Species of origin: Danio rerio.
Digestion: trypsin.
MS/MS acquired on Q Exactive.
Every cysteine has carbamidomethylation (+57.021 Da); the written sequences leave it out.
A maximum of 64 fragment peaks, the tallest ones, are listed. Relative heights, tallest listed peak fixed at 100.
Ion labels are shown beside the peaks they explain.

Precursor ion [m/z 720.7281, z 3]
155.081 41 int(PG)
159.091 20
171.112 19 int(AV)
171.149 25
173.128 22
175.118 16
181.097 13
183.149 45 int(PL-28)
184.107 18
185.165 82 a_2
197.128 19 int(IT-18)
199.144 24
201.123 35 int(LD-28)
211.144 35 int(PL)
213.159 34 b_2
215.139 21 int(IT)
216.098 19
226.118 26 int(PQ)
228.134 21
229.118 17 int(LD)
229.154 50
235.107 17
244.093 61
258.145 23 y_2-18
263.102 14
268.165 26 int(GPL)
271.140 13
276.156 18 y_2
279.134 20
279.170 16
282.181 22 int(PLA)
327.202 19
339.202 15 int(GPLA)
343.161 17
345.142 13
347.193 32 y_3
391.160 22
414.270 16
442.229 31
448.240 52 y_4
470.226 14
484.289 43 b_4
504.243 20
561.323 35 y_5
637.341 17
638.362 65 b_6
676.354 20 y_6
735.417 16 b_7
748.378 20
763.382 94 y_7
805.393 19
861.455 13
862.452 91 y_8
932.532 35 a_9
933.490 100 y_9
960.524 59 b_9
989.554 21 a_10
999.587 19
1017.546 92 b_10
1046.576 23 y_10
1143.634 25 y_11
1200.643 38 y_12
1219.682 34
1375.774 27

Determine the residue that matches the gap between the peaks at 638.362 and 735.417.
For a gap of 97.055, the match is proline (P), with residue mass 97.053.

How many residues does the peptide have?
Length: 21 residues.

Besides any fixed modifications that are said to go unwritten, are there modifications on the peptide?
No modifications to list.

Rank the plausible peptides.
1) VLDRPGPPQGPLAVSDITAEK | 99%